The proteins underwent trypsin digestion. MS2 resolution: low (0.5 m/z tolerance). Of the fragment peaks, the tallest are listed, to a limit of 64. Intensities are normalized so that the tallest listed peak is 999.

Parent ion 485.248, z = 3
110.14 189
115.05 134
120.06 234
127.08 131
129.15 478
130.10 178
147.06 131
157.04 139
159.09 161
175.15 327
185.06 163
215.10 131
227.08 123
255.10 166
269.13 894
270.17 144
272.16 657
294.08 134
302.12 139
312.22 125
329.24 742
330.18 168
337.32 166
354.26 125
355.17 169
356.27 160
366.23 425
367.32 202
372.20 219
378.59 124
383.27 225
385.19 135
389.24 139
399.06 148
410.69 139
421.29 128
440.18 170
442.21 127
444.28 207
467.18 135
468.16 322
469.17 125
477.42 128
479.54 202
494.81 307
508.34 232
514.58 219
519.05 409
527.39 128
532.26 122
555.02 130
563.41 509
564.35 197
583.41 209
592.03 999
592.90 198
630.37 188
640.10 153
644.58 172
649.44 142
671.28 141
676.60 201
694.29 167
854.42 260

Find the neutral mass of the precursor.
(m/z − 1.00728) × 3 = 1452.722 Da.

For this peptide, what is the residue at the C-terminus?
That is arginine (R).

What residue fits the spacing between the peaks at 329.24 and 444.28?
Between the peaks lies a gap of 115.04, matching aspartate (D), for which the residue mass is 115.03.

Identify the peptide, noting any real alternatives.
RDPGRELWDGPR - very strong

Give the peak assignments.
* 592.03 = y10(2+) or b10(2+)
* 329.24 = y3
* 272.16 = y2 or b2
* 563.41 = b9(2+)
* 129.15 = a1
* 175.15 = y1
* 372.20 = y6(2+)
* 444.28 = y4
* 479.54 = prec-18(3+)
* 630.37 = y5
* 255.10 = b2-17 or y2-17
* 159.09 = Imm-W
* 649.44 = y11(2+)
* 312.22 = y3-17